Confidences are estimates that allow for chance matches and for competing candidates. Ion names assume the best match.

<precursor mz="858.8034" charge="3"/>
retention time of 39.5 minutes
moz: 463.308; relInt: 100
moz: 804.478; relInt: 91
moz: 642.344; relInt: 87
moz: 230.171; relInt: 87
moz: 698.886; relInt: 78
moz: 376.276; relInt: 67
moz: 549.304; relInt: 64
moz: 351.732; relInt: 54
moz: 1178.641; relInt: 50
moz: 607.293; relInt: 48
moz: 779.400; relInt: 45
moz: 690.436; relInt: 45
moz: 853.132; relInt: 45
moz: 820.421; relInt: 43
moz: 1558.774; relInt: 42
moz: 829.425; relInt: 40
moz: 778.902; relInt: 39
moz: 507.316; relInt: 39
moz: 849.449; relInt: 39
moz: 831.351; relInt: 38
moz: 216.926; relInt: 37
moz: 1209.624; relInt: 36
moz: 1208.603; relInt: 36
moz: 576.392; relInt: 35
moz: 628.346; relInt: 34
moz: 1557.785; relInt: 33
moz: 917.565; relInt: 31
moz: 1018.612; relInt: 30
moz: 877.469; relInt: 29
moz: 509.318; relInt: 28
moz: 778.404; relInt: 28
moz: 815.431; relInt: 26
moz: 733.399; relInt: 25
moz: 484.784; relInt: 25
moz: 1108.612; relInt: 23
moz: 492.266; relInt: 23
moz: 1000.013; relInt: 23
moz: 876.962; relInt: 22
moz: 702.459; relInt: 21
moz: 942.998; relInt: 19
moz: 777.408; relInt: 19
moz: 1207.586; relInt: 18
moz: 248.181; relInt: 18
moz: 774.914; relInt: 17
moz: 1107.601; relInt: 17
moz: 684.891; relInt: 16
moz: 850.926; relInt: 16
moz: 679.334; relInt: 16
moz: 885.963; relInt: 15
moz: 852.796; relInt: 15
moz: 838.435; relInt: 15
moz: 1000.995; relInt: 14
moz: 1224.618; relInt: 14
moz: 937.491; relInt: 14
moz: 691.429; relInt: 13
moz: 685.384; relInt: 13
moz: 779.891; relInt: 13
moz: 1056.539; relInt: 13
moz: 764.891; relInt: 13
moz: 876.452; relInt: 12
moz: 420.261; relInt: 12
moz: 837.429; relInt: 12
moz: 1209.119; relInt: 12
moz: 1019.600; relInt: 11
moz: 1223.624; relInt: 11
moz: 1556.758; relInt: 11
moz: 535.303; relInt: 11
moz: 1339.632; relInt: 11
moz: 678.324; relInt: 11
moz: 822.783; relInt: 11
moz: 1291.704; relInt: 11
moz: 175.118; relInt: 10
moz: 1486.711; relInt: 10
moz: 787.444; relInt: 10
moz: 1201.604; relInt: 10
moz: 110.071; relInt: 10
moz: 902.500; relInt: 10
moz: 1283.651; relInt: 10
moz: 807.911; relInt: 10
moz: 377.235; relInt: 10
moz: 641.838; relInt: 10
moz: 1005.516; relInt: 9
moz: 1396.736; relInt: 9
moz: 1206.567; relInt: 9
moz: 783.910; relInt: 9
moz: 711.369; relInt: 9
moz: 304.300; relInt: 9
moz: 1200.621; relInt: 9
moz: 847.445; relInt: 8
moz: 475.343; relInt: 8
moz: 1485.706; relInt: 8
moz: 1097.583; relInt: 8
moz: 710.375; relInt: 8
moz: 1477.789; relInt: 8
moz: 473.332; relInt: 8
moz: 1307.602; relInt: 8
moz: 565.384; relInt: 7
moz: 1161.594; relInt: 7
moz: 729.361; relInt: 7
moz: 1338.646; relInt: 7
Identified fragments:
376.276: y1+ +K(tmt)
463.308: y2+ +S
576.392: y3+ +I
690.436: y4+ +N
804.478: y5+ +N
917.565: y6+ +I
1018.612: y7+ +T
1178.641: y8+ +C(cam)
702.459: b2+ +(tmt)-K(tmt)D
351.732: b2++
420.261: b3++ +H
484.784: b4++ +E
549.304: b5++ +E
642.344: b6++ +W
698.886: b7++ +I
778.902: b8++ +C(cam)
829.425: b9++ +T
885.963: b10++ +I
942.998: b11++ +N
1000.013: b12++ +N
787.444: y5-NH3+
820.421: b9-H2O++
876.962: b10-H2O++
852.796: precursor-H2O+++
853.132: precursor-NH3+++
110.071: immonium H
230.171: intact tag
779.400: b8++ isotope
877.469: b10-H2O++ isotope
ID: (tmt)-K(tmt)DHEEWIC(cam)TINNISK(tmt) (confident)
Calculated mass: 2573.3880 Da; Precursor mass error: +0.1 ppm; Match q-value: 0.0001; From protein: Adaptor protein, phosphotyrosine interacting with PH domain and leucine zipper 1 (Appl1, A0ABK0M7T7); Neutral mass: 2573.388 Da; Stretches of unproven order: K1-D2

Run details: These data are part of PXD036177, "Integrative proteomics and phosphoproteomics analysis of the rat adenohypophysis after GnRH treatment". The sample material stems from Rattus norvegicus. Experimental condition: material: adenohypophysis; multiplexed conditions: negative control and GnRH (gonadorelin) treated. Peptides were produced with trypsin as the protease. Which instrument and fragmentation? Q Exactive HF and HCD.